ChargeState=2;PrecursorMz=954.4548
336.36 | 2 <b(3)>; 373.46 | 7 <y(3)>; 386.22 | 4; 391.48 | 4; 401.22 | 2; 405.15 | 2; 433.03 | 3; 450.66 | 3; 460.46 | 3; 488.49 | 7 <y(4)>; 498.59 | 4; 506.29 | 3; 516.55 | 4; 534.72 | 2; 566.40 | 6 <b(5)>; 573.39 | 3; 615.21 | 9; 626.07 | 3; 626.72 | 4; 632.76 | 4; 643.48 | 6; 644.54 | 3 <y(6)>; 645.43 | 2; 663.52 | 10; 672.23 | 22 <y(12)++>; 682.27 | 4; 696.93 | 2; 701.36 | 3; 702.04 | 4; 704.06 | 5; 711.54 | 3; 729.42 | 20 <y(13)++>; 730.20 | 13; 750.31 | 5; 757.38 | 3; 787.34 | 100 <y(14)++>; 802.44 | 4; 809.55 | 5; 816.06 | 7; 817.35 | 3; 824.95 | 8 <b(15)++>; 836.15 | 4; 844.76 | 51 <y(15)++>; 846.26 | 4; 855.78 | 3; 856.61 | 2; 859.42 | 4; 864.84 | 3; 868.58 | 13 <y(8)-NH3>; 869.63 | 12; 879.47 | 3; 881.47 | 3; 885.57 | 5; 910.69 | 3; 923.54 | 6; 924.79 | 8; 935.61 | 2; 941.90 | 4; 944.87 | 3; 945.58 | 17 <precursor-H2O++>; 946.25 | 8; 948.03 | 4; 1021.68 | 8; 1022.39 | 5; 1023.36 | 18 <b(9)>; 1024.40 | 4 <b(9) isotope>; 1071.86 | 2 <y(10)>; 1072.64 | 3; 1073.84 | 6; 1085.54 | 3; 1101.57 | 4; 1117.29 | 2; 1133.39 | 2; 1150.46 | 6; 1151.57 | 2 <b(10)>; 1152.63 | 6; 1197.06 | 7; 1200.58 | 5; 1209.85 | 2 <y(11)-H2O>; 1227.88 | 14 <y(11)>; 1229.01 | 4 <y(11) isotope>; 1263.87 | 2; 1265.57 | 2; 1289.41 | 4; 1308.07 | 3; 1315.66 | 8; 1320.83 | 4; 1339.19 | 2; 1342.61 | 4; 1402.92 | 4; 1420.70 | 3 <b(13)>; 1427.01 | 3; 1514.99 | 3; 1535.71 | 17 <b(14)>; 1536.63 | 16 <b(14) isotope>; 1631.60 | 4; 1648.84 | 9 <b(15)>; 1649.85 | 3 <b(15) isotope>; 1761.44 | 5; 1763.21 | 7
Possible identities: {"YGN[+0.9840]DDDRADQIGVDLLK": "95%"}
Molecular formula: C80H126N22O32
Theoretical neutral mass: 1906.8909 Da
Mass error: +2.2 ppm
Share of listed intensity explained: 52%
Protein: Formate acetyltransferase (SAMN02745229_02783, A0A1M5ZWD1)
Residues: 574-590
Taxon: Butyrivibrio fibrisolvens
Precursor neutral mass: 1906.895 Da
Order not fixed by the main ion series: Y1-G2, A8-D9, G12-V13, L16-K17

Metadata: Digestion of the proteins employed trypsin. MS/MS fragmentation: CID. Low-resolution MS/MS; allow 0.5 m/z on fragment masses.